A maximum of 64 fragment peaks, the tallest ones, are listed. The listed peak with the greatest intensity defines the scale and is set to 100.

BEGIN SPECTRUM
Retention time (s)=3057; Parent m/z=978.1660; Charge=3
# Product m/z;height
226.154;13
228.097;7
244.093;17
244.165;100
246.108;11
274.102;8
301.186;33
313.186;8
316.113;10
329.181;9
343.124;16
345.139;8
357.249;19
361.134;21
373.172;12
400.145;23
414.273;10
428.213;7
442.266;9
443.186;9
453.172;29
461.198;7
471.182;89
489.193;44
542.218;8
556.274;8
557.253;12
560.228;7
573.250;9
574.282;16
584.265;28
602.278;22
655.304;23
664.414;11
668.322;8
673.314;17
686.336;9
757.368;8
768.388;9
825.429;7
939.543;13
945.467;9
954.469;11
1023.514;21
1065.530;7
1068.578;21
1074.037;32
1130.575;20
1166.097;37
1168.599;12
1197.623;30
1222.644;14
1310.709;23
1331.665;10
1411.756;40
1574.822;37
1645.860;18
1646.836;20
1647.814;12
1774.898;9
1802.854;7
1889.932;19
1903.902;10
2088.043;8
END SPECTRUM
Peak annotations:
| m/z | ion |
|---|---|
| 244.165 | y2 |
| 357.249 | y3 |
| 664.414 | y5 |
| 939.543 | y7 |
| 1068.578 | y8 |
| 1197.623 | y9 |
| 1310.709 | y10 |
| 1411.756 | y11 |
| 1574.822 | y12 |
| 1645.860 | y13 |
| 1774.898 | y14 |
| 1889.932 | y15 |
| 945.467 | y15^2+ |
| 1023.514 | y17^2+ |
| 1074.037 | y18^2+ |
| 1130.575 | y19^2+ |
| 1166.097 | y20^2+ |
| 1222.644 | y21^2+ |
| 246.108 | b3 |
| 361.134 | b4 |
| 489.193 | b6 |
| 602.278 | b7 |
| 673.314 | b8 |
| 226.154 | y2-18 |
| 1065.530 | y18-17^2+ |
| 228.097 | b3-18 |
| 343.124 | b4-18 |
| 400.145 | b5-18 |
| 471.182 | b6-18 |
| 584.265 | b7-18 |
| 655.304 | b8-18 |
| 768.388 | b9-18 |
| 461.198 | a6 |
| 574.282 | a7 |
| 244.093 | int(DGA) |
| 274.102 | int(GTD) |
| 313.186 | int(GAIA) |
| 316.113 | int(DEA) |
| 345.139 | int(TDGA) |
| 373.172 | int(TGVD) |
Possible peptides:
* SGTDGAIALTGVDEAYTLEEFQH(cam)LLPK | 70%
Measured neutral mass: 2931.476 Da

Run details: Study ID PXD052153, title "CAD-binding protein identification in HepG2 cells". The sample was taken from Homo sapiens. Recorded for this sample: strain: HepG2; material: cell lysate; genotype: stable expression of FLAG-tagged CAD; treatment: pull-down with bait FLAG-CAD; extract: anti-FLAG M2 affinity purification, on-bead tryptic digest. Digest: trypsin. For these measurements the instrument was Q Exactive and fragmentation was done by HCD.